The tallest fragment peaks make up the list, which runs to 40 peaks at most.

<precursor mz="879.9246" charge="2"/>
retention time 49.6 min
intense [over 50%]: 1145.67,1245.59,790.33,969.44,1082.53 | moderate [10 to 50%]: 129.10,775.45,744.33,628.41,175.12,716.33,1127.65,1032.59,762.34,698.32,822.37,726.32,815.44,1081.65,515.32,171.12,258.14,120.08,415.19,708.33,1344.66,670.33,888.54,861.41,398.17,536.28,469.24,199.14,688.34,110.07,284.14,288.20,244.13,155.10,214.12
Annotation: 536.28 (y4) | 708.33 (y6 +GD) | 822.37 (y7 +N) | 969.44 (y8 +F) | 1082.53 (y9 +L) | 1245.59 (y10 +Y) | 1344.66 (y11 +V) | 214.12 (b3 +VGG) | 415.19 (b5 +SN) | 398.17 (b5-NH3) | 129.10 (a2) | 120.08 (imm F)
First choice: VGGSNVYLFNGDFVDR (confidence 99%)
Formula: C79H115N21O25 | Theoretical neutral mass: 1757.8373 Da | Error: -1.5 ppm | Explained intensity: 34% | Bond coverage: 8 of 15 | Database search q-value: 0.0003 | Observed mass: 1757.835 Da

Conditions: Peptides were generated by digestion with trypsin.